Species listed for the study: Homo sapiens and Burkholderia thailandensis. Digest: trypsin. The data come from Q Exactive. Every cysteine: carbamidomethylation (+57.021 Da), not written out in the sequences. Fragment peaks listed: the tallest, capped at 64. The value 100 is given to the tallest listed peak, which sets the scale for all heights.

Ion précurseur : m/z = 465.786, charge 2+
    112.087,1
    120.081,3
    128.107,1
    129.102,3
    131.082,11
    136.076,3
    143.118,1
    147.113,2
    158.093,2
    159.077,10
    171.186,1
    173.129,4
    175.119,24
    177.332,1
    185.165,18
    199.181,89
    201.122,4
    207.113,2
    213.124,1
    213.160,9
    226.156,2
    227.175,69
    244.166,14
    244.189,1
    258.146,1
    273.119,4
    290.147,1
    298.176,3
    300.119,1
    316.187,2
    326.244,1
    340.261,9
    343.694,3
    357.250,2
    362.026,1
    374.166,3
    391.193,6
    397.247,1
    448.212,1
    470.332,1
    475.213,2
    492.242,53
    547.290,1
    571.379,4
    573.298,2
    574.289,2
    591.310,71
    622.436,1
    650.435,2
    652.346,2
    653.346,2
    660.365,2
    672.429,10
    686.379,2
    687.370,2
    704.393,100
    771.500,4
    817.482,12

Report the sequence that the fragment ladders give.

The precursor at m/z 465.786, charge 2+, has a neutral mass of 929.557 Da.

y fragments, read from the C-terminus, starting with one water and one proton (19.018):
y1 175.119: +156.101 = R
y2 290.147: +115.028 = D
y3 391.193: +101.046 = T
y4 492.242: +101.049 = T
y5 591.310: +99.068 = V
y6 704.393: +113.083 = L/I
y7 817.482: +113.089 = L/I
From the final y ion to the full peptide (MH+): 113.08 = L/I

b series, read from the N-terminus, starting from a proton (1.007):
b2 227.175: +226.168 = a gap consistent with L/I + L/I
b3 340.261: +113.086 = L/I

Matched to LLIVTTDR, 929.555 Da calc. The mass differences alone cannot distinguish L from I.

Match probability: 0.99
Peak assignments: y1 (175.119), y2 (290.147), y3 (391.193), y4 (492.242), y5 (591.310), y6 (704.393), y7 (817.482), b2 (227.175), b3 (340.261), y1-17 (158.093), y2-17 (273.119), y3-17 (374.166), y4-17 (475.213), y5-18 (573.298), y5-17 (574.289), y6-18 (686.379), y6-17 (687.370), y6-18^2 (343.694), a2 (199.181), internal VT-28 (173.129), internal IV-28 (185.165), internal VT (201.122), internal IV (213.160), internal LIV (326.244), imm R-17 (112.087)